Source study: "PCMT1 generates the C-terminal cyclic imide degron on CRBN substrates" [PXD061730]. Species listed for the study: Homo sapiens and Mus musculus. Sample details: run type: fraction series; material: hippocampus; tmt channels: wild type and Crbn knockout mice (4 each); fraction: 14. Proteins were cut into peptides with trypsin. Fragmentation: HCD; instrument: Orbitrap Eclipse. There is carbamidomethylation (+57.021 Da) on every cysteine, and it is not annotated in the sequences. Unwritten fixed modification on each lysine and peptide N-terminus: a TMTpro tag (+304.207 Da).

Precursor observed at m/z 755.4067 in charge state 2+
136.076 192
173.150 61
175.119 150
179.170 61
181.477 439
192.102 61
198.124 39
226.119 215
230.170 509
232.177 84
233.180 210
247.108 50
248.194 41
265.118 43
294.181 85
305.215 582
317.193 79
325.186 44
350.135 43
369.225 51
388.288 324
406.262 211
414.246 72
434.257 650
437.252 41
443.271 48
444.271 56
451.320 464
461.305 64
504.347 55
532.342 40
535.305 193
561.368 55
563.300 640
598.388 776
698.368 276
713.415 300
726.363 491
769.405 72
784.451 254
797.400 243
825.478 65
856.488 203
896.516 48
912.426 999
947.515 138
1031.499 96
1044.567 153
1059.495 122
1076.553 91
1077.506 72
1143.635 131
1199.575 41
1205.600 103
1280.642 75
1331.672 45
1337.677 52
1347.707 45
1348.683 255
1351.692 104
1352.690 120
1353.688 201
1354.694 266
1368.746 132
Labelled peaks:
| m/z | ion |
|---|---|
| 912.426 | b_5 |
| 598.388 | y_2 |
| 434.257 | b_1 |
| 563.300 | b_2 |
| 305.215 | cleaved tag |
| 726.363 | b_3 |
| 451.320 | y_1 |
| 713.415 | y_3 |
| 698.368 | a_3 |
| 784.451 | y_4 |
| 797.400 | b_4 |
| 406.262 | a_1 |
| 535.305 | a_2 |
| 136.076 | imm(Y) |
| 947.515 | y_5 |
| 1059.495 | b_6 |
| 1031.499 | a_6 |
| 1076.553 | y_6 |
| 769.405 | a_4 |
| 350.135 | int. YAD |
ID: EEYADFK
Probability: 0.99
Mods: only the fixed ones | Theoretical neutral mass: 1508.8008 Da | Share of listed intensity explained: 57% | Cleavages seen: 6 of 6 | Measured neutral mass: 1508.799 Da